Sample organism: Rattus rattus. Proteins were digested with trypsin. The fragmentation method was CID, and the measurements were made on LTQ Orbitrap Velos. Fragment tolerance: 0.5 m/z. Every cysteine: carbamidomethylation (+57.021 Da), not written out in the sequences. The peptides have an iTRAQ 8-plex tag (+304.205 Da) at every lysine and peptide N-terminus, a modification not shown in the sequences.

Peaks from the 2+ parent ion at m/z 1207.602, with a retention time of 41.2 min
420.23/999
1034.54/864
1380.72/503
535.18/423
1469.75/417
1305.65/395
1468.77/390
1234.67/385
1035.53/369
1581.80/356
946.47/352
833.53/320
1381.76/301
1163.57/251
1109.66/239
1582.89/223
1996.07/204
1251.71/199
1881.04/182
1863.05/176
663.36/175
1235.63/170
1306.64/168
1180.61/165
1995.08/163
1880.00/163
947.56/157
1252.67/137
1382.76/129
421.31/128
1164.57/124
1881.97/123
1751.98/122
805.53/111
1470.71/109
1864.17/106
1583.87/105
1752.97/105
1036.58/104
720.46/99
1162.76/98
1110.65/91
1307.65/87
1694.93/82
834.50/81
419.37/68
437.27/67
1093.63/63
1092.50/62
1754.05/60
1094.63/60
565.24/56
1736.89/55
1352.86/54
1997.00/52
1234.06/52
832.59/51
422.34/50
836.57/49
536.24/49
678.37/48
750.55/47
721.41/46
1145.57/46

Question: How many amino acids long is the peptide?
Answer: 20 amino acid residues.

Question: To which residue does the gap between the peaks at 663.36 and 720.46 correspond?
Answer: Measured gap 57.10 versus residue mass 57.02: a match to glycine (G).

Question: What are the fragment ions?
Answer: 420.23 b1 | 421.31 b1 isotope | 535.18 b2 | 536.24 b2 isotope | 565.24 y5 | 663.36 b3 | 678.37 y6 | 720.46 b4 | 721.41 b4 isotope | 805.53 a5 | 833.53 b5 | 834.50 b5 isotope | 836.57 y8 | 946.47 b6 | 947.56 b6 isotope | 1034.54 y10 | 1035.53 y10 isotope | 1092.50 b7-NH3 | 1109.66 b7 | 1110.65 b7 isotope | 1145.57 y11-H2O | 1162.76 b8-H2O | 1163.57 y11 or b8-NH3 | 1180.61 b8 | 1234.67 y12 | 1235.63 y12 isotope | 1251.71 b9 | 1252.67 b9 isotope | 1305.65 y13 | 1306.64 y13 isotope | 1352.86 a10 | 1380.72 b10 | 1381.76 b10 isotope | 1468.77 y14 | 1469.75 y14 isotope | 1581.80 y15 | 1582.89 y15 isotope | 1694.93 y16 | 1736.89 b14 | 1751.98 y17 | 1752.97 y17 isotope | 1880.00 y18 | 1881.04 y18 isotope | 1995.08 y19 | 1996.07 y19 isotope

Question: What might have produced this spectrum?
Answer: DDQGILYAAEPTSAISSESR
Match probability: 0.99

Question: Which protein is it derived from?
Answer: VRK serine/threonine kinase 3 (Vrk3, F7F2H0, Rattus norvegicus), residues 175 to 194.

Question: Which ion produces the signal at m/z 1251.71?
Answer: The identity of the m/z 1251.71 peak is b9: the first 9 residues (DDQGILYAA), charge 1+.